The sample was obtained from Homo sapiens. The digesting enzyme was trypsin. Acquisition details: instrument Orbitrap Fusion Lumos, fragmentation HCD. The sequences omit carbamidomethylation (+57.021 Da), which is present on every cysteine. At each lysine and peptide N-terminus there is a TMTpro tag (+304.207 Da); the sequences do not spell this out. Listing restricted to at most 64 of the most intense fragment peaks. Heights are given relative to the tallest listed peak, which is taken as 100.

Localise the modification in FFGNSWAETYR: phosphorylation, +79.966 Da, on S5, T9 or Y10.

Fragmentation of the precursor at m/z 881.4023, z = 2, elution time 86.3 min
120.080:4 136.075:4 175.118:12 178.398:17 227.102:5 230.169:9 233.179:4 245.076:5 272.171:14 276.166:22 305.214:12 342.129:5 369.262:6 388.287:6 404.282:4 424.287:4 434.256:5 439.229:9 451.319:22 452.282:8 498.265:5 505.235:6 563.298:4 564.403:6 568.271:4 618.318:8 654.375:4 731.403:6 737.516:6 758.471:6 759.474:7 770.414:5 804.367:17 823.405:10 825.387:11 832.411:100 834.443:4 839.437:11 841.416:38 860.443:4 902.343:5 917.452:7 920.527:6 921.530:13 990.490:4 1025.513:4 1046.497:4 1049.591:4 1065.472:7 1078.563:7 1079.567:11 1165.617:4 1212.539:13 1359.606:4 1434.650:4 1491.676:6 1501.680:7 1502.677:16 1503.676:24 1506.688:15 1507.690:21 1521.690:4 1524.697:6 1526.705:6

Modification at S5 explains y3 at 439.229, y4 at 568.271 and y6 at 825.387; modification at T9 does not. Judged by y3 at 439.229, y4 at 568.271 and y6 at 825.387, the fit is to S5 and not to Y10. The modification sits at S5, so the peptide is FFGNS[Phospho]WAETYR.

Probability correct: 99%
Peak identities: precursor-H3PO4++ at 832.411, y10-H3PO4 at 1212.539, y1 at 175.118, cleaved tag at 305.214, y6 at 825.387, b5-H3PO4 at 839.437, y3 at 439.229, b1 at 452.282, y9-H3PO4 at 1065.472, b4 at 770.414, b6-H3PO4 at 1025.513, a1 at 424.287, y4 at 568.271, F immonium at 120.080, Y immonium at 136.075